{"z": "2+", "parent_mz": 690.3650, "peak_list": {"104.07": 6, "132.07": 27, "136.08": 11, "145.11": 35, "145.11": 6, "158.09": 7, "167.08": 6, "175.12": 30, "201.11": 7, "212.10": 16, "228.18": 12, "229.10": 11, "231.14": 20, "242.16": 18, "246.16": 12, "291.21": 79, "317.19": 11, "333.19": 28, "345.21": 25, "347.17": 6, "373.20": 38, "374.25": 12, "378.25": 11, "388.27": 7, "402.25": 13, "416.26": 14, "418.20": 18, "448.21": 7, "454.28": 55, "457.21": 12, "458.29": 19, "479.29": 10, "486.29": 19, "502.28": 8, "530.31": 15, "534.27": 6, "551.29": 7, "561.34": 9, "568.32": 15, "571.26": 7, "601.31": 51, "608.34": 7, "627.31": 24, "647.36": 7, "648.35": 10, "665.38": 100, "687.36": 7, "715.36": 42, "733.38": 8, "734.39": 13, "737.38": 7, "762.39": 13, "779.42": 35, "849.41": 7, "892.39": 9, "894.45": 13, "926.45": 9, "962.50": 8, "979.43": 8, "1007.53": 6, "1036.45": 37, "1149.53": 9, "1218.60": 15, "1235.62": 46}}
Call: (+144.10)-PMIDNPNYK(+144.10)
Match probability: 0.99
Modified residues: an iTRAQ 4-plex tag on the N-terminus and an iTRAQ 4-plex tag on K9 | Formula: C56[13C]6H98N14[15N]2O17S | Theoretical neutral mass: 1378.7159 Da | Precursor mass error: -0.3 ppm | Bond coverage: 8 of 8 | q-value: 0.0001 | From protein: Calnexin (Canx, P35564) | Location: 373-381 | Observed mass: 1378.715 Da | Order not fixed by the main ion series: none
Assignments: 291.21 [y1+] | 454.28 [y2+] | 568.32 [y3+] | 665.38 [y4+] | 333.19 [y4++] | 779.42 [y5+] | 894.45 [y6+] | 1007.53 [y7+] | 242.16 [b1+] | 373.20 [b2+] | 486.29 [b3+] | 601.31 [b4+] | 715.36 [b5+] | 926.45 [b7+] | 551.29 [y3-NH3+] | 647.36 [y4-H2O+] | 648.35 [y4-NH3+] | 762.39 [y5-NH3+] | 345.21 [a2+] | 458.29 [a3+] | 687.36 [a5+] | 212.10 [int NP] | 136.08 [imm(Y)] | 145.11 [whole tag]

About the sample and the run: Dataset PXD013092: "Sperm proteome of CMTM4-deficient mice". The sample was sourced from Mus musculus. Sample details: material: sperm; itraq mix: Cmtm4 knockout and wild type. The proteins underwent trypsin digestion. MS instrument: Q Exactive.